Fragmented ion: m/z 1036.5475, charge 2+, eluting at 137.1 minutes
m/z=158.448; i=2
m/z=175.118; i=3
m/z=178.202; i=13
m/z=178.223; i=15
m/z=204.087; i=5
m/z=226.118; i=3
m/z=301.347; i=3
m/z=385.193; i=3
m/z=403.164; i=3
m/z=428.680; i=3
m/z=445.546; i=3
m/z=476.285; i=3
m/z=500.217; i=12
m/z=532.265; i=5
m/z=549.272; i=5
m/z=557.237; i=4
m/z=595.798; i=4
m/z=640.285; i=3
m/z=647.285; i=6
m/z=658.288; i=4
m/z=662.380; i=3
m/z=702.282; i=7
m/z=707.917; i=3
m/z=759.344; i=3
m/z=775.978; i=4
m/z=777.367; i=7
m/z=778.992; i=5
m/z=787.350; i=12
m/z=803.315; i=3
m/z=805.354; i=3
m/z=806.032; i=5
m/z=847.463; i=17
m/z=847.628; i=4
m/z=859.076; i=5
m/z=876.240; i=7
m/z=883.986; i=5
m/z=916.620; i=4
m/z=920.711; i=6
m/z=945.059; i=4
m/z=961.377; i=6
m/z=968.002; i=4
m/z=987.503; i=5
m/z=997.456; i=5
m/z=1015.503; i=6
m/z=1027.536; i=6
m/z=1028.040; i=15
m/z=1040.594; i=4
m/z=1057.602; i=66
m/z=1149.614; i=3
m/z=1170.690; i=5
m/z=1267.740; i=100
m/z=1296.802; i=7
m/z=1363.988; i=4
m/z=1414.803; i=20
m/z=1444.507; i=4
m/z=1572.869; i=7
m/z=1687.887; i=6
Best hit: C[+39.9949]LKDGTFPLPIGQSVTVTR (70%)
Observed mass: 2071.080 Da
Ions assigned:
ion	m/z
y1	175.118
b3	385.193
y4	476.285
b4	500.217
b5	557.237
b6-H2O	640.285
b6	658.288
y6	662.380
y13^2	707.917
b7-H2O	787.350
b7	805.354
y8	847.463
a9	987.503
b9	1015.503
precursor-H2O^2	1027.536
precursor-NH3^2	1028.040
y10-NH3	1040.594
y10	1057.602
y11	1170.690
y12	1267.740
y13	1414.803
y15	1572.869
y16	1687.887

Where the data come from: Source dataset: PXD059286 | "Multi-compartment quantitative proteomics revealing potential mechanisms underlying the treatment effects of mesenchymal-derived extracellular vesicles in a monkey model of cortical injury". Sampled organism(s): Macaca mulatta. The sample: material: depleted plasma; health: cortical injury of primary motor cortex; time: 14 days after injury (before second infusion). Protein digestion was performed with trypsin. Spectra from Orbitrap Fusion Lumos, fragmentation method HCD.